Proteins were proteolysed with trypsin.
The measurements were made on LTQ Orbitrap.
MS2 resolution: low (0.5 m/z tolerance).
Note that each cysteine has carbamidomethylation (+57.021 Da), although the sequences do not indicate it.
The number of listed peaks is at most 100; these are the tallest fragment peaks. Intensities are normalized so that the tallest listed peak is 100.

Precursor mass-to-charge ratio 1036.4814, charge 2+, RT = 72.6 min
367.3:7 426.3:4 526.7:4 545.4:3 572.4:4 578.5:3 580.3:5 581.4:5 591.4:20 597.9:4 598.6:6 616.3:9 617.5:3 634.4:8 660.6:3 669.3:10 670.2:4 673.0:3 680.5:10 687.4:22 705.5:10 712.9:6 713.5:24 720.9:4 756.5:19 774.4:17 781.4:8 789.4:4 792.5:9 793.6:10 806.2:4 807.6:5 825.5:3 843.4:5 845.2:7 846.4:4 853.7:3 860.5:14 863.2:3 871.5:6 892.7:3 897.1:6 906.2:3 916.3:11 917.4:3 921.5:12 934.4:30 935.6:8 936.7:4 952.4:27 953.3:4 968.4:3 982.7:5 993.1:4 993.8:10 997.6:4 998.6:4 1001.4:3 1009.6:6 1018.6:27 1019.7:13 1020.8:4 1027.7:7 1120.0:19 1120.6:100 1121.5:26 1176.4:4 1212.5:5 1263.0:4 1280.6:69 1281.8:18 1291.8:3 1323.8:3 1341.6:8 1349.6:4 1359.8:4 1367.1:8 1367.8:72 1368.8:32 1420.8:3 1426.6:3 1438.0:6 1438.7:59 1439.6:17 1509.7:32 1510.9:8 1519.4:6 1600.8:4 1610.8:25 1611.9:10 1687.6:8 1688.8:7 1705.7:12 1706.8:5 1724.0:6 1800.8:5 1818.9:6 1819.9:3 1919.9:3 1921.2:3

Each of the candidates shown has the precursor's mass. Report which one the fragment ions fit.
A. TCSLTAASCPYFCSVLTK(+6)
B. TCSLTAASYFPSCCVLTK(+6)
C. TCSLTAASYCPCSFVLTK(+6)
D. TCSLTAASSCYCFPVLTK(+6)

TCSLTAASCPYFCSVLTK(+6), option A. b and y ions matched to peaks: 22 for A, 15 for B, 17 for C and 15 for D.

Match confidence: very strong
Peaks accounted for: {"367.3": "y3 +LTK(+6)", "713.5": "y6 +CSV", "860.5": "y7 +F", "1120.6": "y9 +PY", "1280.6": "y10 +C", "1367.8": "y11 +S", "1438.7": "y12 +A", "1509.7": "y13 +A", "1610.8": "y14 +T", "634.4": "b6", "705.5": "b7 +A", "792.5": "b8 +S", "952.4": "b9 +C", "1212.5": "b11 +PY", "1705.7": "b15", "1818.9": "b16 +L", "1919.9": "b17 +T", "843.4": "y7-NH3", "1349.6": "y11-H2O", "616.3": "b6-H2O", "687.4": "b7-H2O", "774.4": "b8-H2O", "934.4": "b9-H2O", "1341.6": "b12-H2O", "1687.6": "b15-H2O", "1800.8": "b16-H2O", "935.6": "b9-H2O M+1", "953.3": "b9 M+1", "1121.5": "y9 M+1", "1281.8": "y10 M+1", "1368.8": "y11 M+1", "1439.6": "y12 M+1", "1611.9": "y14 M+1", "1688.8": "b15-H2O M+1", "1819.9": "b16 M+1"}